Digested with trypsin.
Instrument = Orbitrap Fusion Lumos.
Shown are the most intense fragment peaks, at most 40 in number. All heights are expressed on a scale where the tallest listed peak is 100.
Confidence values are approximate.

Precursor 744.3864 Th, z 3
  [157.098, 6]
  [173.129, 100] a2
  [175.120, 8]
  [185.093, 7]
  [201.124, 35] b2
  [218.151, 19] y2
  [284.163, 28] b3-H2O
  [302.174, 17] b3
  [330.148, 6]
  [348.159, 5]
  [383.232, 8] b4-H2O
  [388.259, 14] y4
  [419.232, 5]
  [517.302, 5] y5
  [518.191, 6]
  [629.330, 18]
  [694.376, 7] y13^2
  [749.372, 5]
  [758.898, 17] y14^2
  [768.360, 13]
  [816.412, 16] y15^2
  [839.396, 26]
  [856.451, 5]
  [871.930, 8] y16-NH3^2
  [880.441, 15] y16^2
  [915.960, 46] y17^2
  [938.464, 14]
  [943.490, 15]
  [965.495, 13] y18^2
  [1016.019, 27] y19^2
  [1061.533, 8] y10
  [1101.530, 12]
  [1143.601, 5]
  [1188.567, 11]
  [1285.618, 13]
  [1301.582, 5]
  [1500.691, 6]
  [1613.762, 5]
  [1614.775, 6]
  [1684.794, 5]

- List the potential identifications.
  1. SITVAQDEGIRPNTTMEGLAK (almost certain)

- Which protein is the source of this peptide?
  3-ketoacyl-CoA thiolase, peroxisomal (ACAA1, A0A6J2C3J9), residues 241 to 261.